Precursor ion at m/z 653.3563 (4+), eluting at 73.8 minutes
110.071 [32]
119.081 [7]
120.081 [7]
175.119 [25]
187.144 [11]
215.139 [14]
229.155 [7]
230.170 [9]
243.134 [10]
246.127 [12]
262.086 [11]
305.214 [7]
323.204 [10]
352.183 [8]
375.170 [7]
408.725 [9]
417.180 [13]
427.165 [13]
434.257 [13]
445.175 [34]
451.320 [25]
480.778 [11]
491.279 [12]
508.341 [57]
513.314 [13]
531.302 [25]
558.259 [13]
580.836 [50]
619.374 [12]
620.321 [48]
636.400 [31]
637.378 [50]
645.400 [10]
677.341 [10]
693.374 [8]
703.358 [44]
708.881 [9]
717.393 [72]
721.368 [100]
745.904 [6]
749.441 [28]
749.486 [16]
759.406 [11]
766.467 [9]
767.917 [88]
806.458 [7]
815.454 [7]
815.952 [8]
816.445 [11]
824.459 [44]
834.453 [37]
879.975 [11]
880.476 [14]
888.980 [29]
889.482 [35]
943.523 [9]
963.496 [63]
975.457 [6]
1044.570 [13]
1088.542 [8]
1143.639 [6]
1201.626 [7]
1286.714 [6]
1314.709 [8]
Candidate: [TMTpro]-EGETLELTC[Carbamidomethyl]LVTGHPRPQIR 0.99
PTMs: a TMTpro tag on the N-terminus and carbamidomethylation on C9
Elemental formula: C106[13C]7H189N31[15N]2O35S
Error: +1.6 ppm
Intensity explained: 74%
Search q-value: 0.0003
Protein's organism: Mus musculus
Order not shown by the fragments: G13-H14, P15-R16, P17-I19
Peak assignments: {"110.07": "imm. H", "175.12": "y1+", "187.14": "internal-TL-CO", "215.14": "internal-TL", "243.13": "internal-LE", "262.09": "internal-TC[Carbamidomethyl]", "305.21": "intact tag", "375.17": "internal-LTC[Carbamidomethyl]", "434.26": "b1+", "480.78": "y8++", "491.28": "b2+", "513.31": "y4+", "531.30": "y9++", "580.84": "y10++", "620.32": "b3+", "637.38": "y11++", "693.37": "a4+", "703.36": "b4-H2O+", "708.88": "y12-NH3++", "717.39": "y12++", "721.37": "b4+", "749.44": "y6-NH3+", "759.41": "y13-NH3++", "766.47": "y6+", "767.92": "y13++", "806.46": "a5+", "815.45": "y14-H2O++", "815.95": "y14-NH3++", "816.45": "b5-H2O+", "824.46": "y14++", "834.45": "b5+", "879.98": "y15-H2O++", "880.48": "y15-NH3++", "888.98": "y15++", "889.48": "y15++ isotope", "943.52": "y8-NH3+", "963.50": "b6+", "1044.57": "y9-NH3+", "1143.64": "y10-NH3+"}

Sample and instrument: Organisms in this study: Acyrthosiphon pisum and Mus musculus. Sample conditions: material: tissue membrane protein fraction (pooled TMT mix of six tissues); tmt channels: kidney, heart, brain, liver, brown adipose tissue, white adipose tissue (2 replicates each), tissue mixture; extract: SDC-ACE enriched de-palmitoylated peptides; method: TMTpro labelling, high pH RP fractionation, Orbitrap Exploris 480, HCD; fraction: high pH fraction 05. Digestion protease: trypsin. Fragmentation method: HCD.